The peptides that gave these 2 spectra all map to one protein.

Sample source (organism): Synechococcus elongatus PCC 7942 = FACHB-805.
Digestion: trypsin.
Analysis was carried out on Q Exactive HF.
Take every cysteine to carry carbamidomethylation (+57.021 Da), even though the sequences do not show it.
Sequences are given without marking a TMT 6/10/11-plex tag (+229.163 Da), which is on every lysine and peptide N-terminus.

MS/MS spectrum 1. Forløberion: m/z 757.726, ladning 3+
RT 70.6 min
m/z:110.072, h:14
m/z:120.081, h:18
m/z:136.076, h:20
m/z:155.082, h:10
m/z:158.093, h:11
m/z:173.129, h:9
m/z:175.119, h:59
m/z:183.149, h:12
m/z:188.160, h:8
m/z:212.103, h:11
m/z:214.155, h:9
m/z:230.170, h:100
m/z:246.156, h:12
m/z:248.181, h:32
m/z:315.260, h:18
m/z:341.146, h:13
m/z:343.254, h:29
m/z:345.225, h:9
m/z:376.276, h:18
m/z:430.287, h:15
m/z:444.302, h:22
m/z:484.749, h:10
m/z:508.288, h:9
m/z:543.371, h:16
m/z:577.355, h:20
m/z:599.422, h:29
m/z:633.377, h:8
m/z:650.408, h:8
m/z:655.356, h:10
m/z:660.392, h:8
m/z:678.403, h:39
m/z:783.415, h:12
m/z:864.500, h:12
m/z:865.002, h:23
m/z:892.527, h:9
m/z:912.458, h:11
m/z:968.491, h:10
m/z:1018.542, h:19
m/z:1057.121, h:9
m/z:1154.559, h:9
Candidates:
1. LSFTPGGEVNQEQFYVAR (0.99)
Ion assignments:
  120.081 immonium F
  136.076 immonium Y
  155.082 int. PG
  158.093 y1-NH3
  175.119 y1
  212.103 int. PGG
  230.170 intact tag
  246.156 y2
  315.260 a1
  341.146 int. PGGE
  343.254 b1
  345.225 y3
  430.287 b2
  508.288 y4
  577.355 b3
  650.408 a4
  655.356 y5
  660.392 b4-H2O
  678.403 b4
  783.415 y6
  912.458 y7
  1018.542 b8
  1154.559 y9

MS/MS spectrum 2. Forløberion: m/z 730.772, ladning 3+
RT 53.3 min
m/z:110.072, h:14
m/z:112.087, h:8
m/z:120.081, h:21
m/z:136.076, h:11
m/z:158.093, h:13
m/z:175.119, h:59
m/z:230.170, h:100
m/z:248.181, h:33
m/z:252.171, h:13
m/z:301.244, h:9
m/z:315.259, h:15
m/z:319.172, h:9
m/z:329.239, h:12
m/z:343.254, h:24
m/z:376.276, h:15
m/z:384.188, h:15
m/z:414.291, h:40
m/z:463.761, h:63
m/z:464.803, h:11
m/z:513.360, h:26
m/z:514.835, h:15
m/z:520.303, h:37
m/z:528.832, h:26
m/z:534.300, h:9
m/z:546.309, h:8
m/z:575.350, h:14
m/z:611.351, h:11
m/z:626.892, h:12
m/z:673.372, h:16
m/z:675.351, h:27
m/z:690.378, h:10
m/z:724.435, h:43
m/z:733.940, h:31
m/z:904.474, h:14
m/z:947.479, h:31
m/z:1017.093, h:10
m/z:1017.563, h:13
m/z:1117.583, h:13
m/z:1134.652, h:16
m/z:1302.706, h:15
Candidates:
1. VNQKQPVVDLPLPER (0.99)
Ion assignments:
  112.087 immonium R-NH3
  158.093 y1-NH3
  175.119 y1
  230.170 intact tag
  301.244 a1
  329.239 b1
  384.188 y3-NH3
  464.803 b4++
  528.832 b5++
  611.351 y5
  626.892 b7++
  724.435 y6
  733.940 b9++
  1134.652 y10

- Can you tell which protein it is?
  Branched-chain amino-acid ABC transport system periplasmic binding protein (SEA0029, Q935X0).

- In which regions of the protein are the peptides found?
  VNQKQPVVDLPLPER (333-347), LSFTPGGEVNQEQFYVAR (367-384).

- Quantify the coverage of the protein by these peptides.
  The peptides include 33 of the 399 residues of the protein (8%).